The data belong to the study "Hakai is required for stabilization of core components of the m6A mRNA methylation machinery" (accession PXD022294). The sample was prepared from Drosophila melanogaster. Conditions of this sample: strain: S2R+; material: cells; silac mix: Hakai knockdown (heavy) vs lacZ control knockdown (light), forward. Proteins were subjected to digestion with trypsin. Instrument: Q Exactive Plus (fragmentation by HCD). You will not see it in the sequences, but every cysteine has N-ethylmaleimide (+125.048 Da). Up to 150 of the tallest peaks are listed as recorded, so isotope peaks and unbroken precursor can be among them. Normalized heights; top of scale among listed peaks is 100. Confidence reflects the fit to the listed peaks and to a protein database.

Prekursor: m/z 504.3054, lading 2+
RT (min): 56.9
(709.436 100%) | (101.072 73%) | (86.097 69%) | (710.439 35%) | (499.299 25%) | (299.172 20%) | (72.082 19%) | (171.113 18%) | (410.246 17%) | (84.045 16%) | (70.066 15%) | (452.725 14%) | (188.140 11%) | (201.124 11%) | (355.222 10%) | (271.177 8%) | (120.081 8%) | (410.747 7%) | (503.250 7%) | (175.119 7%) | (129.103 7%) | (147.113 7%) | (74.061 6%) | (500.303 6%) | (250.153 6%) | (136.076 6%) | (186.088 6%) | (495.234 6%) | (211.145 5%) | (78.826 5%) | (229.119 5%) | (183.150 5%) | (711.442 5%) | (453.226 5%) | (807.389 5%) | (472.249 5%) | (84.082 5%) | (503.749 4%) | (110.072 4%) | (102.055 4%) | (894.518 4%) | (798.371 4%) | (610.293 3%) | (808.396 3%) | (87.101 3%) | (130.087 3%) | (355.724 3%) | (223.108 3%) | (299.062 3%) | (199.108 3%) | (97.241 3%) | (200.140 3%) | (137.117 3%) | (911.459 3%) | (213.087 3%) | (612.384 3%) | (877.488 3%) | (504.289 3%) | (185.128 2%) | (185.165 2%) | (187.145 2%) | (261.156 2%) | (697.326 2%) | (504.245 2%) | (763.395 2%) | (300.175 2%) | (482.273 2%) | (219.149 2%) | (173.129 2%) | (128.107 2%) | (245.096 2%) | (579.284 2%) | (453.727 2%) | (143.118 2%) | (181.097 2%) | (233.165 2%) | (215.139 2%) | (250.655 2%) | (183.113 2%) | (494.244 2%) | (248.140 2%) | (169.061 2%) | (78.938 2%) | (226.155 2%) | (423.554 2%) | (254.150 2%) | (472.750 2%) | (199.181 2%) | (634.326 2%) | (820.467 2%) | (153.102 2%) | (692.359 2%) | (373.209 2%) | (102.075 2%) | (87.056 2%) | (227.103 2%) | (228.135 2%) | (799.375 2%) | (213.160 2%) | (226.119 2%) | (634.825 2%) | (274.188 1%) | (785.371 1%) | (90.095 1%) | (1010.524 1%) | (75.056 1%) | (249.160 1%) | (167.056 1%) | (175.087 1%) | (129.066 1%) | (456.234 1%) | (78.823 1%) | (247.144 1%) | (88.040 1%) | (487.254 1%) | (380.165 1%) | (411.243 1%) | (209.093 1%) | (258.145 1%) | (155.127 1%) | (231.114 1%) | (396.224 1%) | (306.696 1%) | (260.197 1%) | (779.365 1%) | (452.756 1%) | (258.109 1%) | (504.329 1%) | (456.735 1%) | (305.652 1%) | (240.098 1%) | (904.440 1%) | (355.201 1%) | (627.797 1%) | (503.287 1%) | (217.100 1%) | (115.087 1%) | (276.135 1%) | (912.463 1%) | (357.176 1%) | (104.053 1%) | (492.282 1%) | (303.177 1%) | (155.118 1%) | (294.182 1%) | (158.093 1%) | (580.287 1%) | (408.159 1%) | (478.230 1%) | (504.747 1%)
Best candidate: LGQPLPQVR
ID confidence: almost certain, 99%
Elemental formula: C45H78N14O12; Error: +3.8 ppm; Intensity explained: 62%; Observed mass: 1006.596 Da; Stretches of unproven order: P6-Q7
Peaks accounted for: [(709.436, "y6"), (101.072, "Q immonium"), (86.097, "L/I immonium"), (710.439, "y6 isotope"), (499.299, "y4"), (299.172, "b3"), (72.082, "V immonium"), (171.113, "b2"), (84.045, "Q-NH3 immonium"), (70.066, "P immonium"), (355.222, "y6^2"), (271.177, "a3"), (175.119, "y1"), (500.303, "y4 isotope"), (250.153, "y4^2"), (186.088, "int GQ"), (211.145, "int PL"), (183.150, "int PL-CO"), (711.442, "y6 2nd isotope"), (894.518, "y8"), (87.101, "L/I immonium isotope"), (355.724, "y6^2 isotope"), (200.140, "int QV-CO"), (612.384, "y5"), (877.488, "y8-NH3"), (300.175, "b3 isotope"), (482.273, "y4-NH3"), (143.118, "a2"), (250.655, "y4^2 isotope"), (820.467, "y7-NH3"), (153.102, "b2-H2O"), (102.075, "Q immonium isotope"), (228.135, "int QV"), (226.119, "int QP"), (274.188, "y2"), (396.224, "b4"), (306.696, "y5^2"), (492.282, "b5-NH3"), (158.093, "y1-NH3")]
Probably co-isolated: VEQFVLTSPHDNK [z=3] - y1 147.113, b2 229.119, y2 261.156, b3 357.176, b4 504.245, y5 610.293, y6 697.326, y7 798.371, y8 911.459, y9 1010.524